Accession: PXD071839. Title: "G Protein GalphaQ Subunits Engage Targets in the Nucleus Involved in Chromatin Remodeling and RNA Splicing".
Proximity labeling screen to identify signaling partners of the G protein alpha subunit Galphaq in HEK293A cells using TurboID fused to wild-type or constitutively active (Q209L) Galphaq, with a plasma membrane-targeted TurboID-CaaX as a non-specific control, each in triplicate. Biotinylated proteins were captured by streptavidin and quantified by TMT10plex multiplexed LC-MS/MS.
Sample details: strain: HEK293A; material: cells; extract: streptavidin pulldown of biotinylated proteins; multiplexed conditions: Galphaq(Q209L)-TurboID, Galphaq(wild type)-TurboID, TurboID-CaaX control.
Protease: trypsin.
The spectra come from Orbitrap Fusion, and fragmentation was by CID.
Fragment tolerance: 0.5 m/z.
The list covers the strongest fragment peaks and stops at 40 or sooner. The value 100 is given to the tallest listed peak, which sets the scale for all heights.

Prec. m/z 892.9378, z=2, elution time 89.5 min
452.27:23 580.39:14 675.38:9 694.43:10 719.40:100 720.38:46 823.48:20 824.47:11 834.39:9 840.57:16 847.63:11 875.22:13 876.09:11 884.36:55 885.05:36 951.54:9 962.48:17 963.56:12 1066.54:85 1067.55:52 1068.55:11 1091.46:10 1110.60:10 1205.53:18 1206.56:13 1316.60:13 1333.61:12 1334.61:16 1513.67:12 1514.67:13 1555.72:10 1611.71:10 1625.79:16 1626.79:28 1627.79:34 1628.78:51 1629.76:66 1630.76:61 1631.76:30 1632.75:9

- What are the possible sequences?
  (+304.21)-FQNEQDSSC(+57.02)LPR [0.99]

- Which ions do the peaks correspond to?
  - 719.40: y6
- 834.39: y7
- 962.48: y8
- 1091.46: y9
- 1205.53: y10
- 1333.61: y11
- 452.27: b1
- 580.39: b2
- 694.43: b3
- 823.48: b4
- 951.54: b5
- 1066.54: b6
- 1513.67: b10
- 1316.60: y11-17
- 884.36: precursor-18^2
- 720.38: y6 isotope
- 824.47: b4 isotope
- 963.56: y8 isotope
- 1067.55: b6 isotope
- 1206.56: y10 isotope
- 1514.67: b10 isotope

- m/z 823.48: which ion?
  At m/z 823.48 the ion is b4, which denotes the first 4 residues (FQNE), charge 1+.

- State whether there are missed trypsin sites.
  Missed cleavages: none.